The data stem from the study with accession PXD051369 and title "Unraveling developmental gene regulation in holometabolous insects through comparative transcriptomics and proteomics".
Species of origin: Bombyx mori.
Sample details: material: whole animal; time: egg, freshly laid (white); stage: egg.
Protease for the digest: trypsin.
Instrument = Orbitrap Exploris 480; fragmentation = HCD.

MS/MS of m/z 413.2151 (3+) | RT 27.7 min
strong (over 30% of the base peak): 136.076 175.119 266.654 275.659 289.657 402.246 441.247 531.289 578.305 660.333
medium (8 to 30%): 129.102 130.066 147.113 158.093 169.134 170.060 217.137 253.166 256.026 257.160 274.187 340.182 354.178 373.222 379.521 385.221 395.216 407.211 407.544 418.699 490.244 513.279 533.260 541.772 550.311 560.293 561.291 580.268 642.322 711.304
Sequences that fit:
- [+42.0106]-LREHEEQVR, 90%
Modified residues: acetylation on the N-terminus | Chemical formula: C51H84N18O18 | Calculated mass: 1236.6211 Da | Error: +1.9 ppm | Bonds covered: 7 of 8 | Organism: Bombyx mori | Stretches of unproven order: R2-E3
Explained peaks: 158.093 -> y1-NH3, 175.119 -> y1, 257.160 -> y2-NH3, 274.187 -> y2, 289.657 -> b4²⁺, 354.178 -> b5²⁺, 385.221 -> y3-NH3, 402.246 -> y3, 407.211 -> precursor-H2O³⁺, 407.544 -> precursor-NH3³⁺, 418.699 -> b6²⁺, 441.247 -> b3, 513.279 -> y4-H2O, 531.289 -> y4, 533.260 -> y8-NH3²⁺, 541.772 -> y8²⁺, 550.311 -> a4, 560.293 -> b4-H2O, 578.305 -> b4, 642.322 -> y5-H2O, 660.333 -> y5